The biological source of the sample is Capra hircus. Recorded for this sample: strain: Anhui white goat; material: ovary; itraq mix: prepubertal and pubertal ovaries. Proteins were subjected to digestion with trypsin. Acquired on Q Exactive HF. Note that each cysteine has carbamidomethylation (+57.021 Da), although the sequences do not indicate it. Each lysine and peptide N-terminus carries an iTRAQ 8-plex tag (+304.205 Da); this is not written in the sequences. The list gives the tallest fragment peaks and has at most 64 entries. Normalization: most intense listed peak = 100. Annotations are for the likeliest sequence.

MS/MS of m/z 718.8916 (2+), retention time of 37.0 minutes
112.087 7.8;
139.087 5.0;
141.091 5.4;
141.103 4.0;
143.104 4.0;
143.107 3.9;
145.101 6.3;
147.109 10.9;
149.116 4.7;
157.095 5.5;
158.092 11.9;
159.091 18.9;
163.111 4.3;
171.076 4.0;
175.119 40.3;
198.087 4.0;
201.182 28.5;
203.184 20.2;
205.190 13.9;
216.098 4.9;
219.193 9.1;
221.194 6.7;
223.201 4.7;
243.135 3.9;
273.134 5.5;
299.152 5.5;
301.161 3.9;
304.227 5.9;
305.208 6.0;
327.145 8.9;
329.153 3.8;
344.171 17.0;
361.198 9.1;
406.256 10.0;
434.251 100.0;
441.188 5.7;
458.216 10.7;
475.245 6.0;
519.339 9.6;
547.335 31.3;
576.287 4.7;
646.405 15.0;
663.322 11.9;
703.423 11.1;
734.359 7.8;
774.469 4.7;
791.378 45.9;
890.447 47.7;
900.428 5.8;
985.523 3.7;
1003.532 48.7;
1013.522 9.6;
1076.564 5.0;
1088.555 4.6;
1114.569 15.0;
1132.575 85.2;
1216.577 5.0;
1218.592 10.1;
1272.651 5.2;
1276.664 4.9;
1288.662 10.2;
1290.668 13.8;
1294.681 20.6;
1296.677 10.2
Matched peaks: 112.087 -> imm(R-NH3); 157.095 -> internal-VG; 158.092 -> y1-NH3; 159.091 -> imm(W); 175.119 -> y1; 198.087 -> internal-TN-H2O; 216.098 -> internal-TN; 344.171 -> y2-NH3; 361.198 -> y2; 406.256 -> a1; 434.251 -> b1; 458.216 -> y3-NH3; 475.245 -> y3; 519.339 -> a2; 547.335 -> b2; 576.287 -> y4; 646.405 -> b3; 663.322 -> y5; 703.423 -> b4; 734.359 -> y6; 774.469 -> b5; 791.378 -> y7; 890.447 -> y8; 985.523 -> y9-H2O; 1003.532 -> y9
Assignment: EIVGASTNWR (0.99)
Mods: only the fixed ones | Precursor error: -2.8 ppm | Matched intensity: 56% | Bonds covered: 9 of 9 | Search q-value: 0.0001 | Protein: Acyl-CoA thioesterase 9 (ACOT9, A0A452FW63) | Protein positions: 48-57 | Taxon: Capra hircus